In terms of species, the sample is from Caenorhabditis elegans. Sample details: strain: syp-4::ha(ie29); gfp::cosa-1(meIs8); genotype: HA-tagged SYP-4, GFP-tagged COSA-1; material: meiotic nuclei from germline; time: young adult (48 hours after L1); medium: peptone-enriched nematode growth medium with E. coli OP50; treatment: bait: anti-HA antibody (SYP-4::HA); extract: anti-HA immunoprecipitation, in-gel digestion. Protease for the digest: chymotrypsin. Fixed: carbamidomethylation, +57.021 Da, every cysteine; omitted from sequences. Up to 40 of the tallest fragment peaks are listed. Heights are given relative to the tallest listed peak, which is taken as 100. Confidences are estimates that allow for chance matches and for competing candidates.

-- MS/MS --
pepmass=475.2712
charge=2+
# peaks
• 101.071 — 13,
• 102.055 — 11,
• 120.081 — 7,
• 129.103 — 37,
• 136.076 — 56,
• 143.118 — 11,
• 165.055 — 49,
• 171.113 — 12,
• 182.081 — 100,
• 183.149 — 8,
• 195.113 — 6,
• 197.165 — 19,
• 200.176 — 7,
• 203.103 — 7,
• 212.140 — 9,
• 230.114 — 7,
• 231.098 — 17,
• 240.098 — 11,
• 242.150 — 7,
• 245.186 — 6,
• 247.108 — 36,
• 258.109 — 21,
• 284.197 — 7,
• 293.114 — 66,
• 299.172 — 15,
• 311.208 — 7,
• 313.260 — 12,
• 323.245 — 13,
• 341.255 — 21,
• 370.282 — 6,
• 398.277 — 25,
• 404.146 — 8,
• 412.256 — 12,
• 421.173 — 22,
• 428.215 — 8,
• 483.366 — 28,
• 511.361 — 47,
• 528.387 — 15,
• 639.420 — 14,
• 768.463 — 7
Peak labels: 101.071 is imm(Q); 102.055 is imm(E); 136.076 is imm(Y); 143.118 is int(IG-CO); 171.113 is int(IG); 182.081 is y1; 200.176 is a2; 230.114 is int(QE-CO); 240.098 is int(QE-H2O); 242.150 is int(IQ); 258.109 is int(QE); 284.197 is int(IGI); 293.114 is y2-H2O; 299.172 is int(GIQ); 311.208 is b6-H2O(2+); 313.260 is a3; 323.245 is b3-H2O; 341.255 is b3; 370.282 is a4; 398.277 is b4; 412.256 is int(IGIQ); 421.173 is y3-H2O; 428.215 is int(GIQE); 483.366 is a5; 511.361 is b5; 639.420 is b6; 768.463 is b7
Top hit: KVIGIQEY [0.99]
Cleavages seen: 5 of 7; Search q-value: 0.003; From protein: Glutamate dehydrogenase (gdh-1, Q23621); Residues: 304-311; Organism: Caenorhabditis elegans; Residues the ladder does not order: K1-I3